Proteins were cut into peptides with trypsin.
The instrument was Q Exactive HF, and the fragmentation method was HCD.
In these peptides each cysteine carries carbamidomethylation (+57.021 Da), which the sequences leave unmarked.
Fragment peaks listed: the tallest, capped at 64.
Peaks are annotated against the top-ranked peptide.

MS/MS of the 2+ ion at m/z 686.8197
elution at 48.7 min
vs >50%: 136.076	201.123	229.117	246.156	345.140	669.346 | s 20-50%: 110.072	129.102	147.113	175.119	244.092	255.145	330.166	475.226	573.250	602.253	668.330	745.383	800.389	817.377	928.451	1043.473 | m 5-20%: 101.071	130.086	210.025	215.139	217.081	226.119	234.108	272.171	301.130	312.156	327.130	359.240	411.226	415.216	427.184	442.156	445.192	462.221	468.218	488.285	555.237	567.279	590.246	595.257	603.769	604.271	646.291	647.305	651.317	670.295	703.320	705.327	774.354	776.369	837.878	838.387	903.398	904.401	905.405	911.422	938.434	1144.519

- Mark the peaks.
  101.07 [Q immonium], 175.12 [y1], 201.12 [a2], 215.14 [int. LT], 217.08 [int. TD], 229.12 [b2], 244.09 [int. DQ], 246.16 [y2], 312.16 [b3-H2O], 327.13 [int. PDN], 330.17 [b3], 345.14 [int. TDQ], 427.18 [b4-H2O], 442.16 [int. PDND], 445.19 [b4], 475.23 [y4], 555.24 [b5-H2O], 573.25 [b5], 590.25 [y5], 668.33 [b6-H2O], 800.39 [y7], 911.42 [y8-NH3], 928.45 [y8], 1043.47 [y9], 1144.52 [y10]

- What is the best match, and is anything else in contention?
  DLTDQIPDNDAR 99%

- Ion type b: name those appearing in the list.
  b2, b3, b4 and b5.

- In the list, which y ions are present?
  y1, y2, y4, y5, y7, y8, y9 and y10.

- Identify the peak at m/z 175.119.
  You are looking at y1 at m/z 175.119, which corresponds to the last residue (R), charge 1+.

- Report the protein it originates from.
  Putative SusD/RagB family protein (PBR_2392, D8DUB6), residues 305 to 316.